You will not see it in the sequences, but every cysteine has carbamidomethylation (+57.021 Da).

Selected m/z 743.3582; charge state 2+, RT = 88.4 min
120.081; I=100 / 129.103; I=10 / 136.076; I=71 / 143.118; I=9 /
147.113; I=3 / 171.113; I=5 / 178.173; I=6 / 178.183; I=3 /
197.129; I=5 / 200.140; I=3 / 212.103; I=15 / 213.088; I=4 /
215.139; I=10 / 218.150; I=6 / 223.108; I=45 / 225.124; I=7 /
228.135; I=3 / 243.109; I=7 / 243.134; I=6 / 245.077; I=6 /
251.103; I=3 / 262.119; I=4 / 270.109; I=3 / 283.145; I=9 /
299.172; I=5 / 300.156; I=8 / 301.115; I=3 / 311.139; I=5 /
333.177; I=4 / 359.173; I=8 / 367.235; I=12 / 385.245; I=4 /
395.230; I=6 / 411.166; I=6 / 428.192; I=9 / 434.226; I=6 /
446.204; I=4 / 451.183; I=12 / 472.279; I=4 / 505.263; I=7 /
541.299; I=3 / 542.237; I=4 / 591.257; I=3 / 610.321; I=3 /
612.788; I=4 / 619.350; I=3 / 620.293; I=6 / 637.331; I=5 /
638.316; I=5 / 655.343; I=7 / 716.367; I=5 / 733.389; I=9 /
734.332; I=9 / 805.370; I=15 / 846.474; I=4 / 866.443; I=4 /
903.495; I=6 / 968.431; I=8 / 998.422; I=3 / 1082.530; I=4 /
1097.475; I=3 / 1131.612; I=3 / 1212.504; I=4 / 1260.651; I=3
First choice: ELGIQNPNFSYFG
Chance of being right: 0.99
Elemental formula: C69H96N16O21
Mass error: +5.6 ppm
Explained intensity: 62%
Cleavages seen: 6 of 12
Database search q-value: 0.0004
Observed mass: 1484.702 Da
Order not fixed by the main ion series: E1-L2, I4-Q5, P7-N8, F9-Y11, F12-G13
Fragment matches:
120.081; I=100 = immonium F / 129.103; I=10 = unknown / 136.076; I=71 = immonium Y / 143.118; I=9 = internal LG-CO /
147.113; I=3 = unknown / 171.113; I=5 = internal LG / 178.173; I=6 = unknown / 178.183; I=3 = unknown /
197.129; I=5 = unknown / 200.140; I=3 = unknown / 212.103; I=15 = internal NP / 213.088; I=4 = unknown /
215.139; I=10 = a_2 / 218.150; I=6 = unknown / 223.108; I=45 = y_2 / 225.124; I=7 = b_2-H2O /
228.135; I=3 = unknown / 243.109; I=7 = internal QN / 243.134; I=6 = b_2 / 245.077; I=6 = unknown /
251.103; I=3 = internal SY / 262.119; I=4 = internal NF / 270.109; I=3 = unknown / 283.145; I=9 = internal YF-CO /
299.172; I=5 = internal GIQ / 300.156; I=8 = b_3 / 301.115; I=3 = unknown / 311.139; I=5 = internal YF /
333.177; I=4 = unknown / 359.173; I=8 = internal PNF / 367.235; I=12 = unknown / 385.245; I=4 = unknown /
395.230; I=6 = b_4-H2O / 411.166; I=6 = unknown / 428.192; I=9 = unknown / 434.226; I=6 = unknown /
446.204; I=4 = internal PNFS / 451.183; I=12 = unknown / 472.279; I=4 = unknown / 505.263; I=7 = unknown /
541.299; I=3 = b_5 / 542.237; I=4 = unknown / 591.257; I=3 = unknown / 610.321; I=3 = unknown /
612.788; I=4 = unknown / 619.350; I=3 = unknown / 620.293; I=6 = unknown / 637.331; I=5 = b_6-H2O /
638.316; I=5 = b_6-NH3 / 655.343; I=7 = b_6 / 716.367; I=5 = unknown / 733.389; I=9 = unknown /
734.332; I=9 = unknown / 805.370; I=15 = unknown / 846.474; I=4 = unknown / 866.443; I=4 = b_8 /
903.495; I=6 = unknown / 968.431; I=8 = unknown / 998.422; I=3 = unknown / 1082.530; I=4 = b_10-H2O /
1097.475; I=3 = unknown / 1131.612; I=3 = unknown / 1212.504; I=4 = unknown / 1260.651; I=3 = unknown

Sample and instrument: The sample was digested using trypsin. Note that the data were acquired on Orbitrap Fusion Lumos with HCD fragmentation.